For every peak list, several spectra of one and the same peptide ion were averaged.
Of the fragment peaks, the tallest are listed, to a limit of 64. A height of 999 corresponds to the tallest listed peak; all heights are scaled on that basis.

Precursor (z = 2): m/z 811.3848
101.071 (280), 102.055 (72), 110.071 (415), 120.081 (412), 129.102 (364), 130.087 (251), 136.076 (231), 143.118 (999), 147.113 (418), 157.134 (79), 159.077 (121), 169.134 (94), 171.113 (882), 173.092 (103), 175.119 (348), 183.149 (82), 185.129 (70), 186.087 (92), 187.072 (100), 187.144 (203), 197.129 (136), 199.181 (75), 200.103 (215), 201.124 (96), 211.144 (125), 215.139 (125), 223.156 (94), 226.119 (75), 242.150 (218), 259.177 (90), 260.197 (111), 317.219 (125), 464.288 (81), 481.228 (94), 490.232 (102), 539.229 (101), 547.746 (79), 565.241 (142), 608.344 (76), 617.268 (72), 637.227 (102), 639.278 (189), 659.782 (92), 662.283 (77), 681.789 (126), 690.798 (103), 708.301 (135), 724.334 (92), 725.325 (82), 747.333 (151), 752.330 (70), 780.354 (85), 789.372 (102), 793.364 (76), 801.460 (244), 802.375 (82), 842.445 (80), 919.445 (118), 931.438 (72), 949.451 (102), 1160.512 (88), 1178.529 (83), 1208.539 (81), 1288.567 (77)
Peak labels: 147.113 y1, 260.197 y2, 317.219 y3, 464.288 y4, 608.344 y6, 842.445 y8, 547.746 y10++, 171.113 b2, 242.150 b3, 129.102 y1-H2O, 130.087 y1-NH3, 143.118 a2, 802.375 p-H2O++, 157.134 internal LA-CO, 159.077 internal GT, 185.129 internal LA, 186.087 internal QG, 200.103 internal AQ, 101.071 imm. Q, 120.081 imm. F
Proposed peptides:
1) GLAQGTDVSFGSFGLK with a potassium ion in place of a proton (+37.956 Da) (unlocalised) (prob. 99%)
Protein match: Large ribosomal subunit protein uL16 (rplP, P0ADY7) | Species: Escherichia coli

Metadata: Source species: Escherichia coli. Ion dissociation was performed by HCD.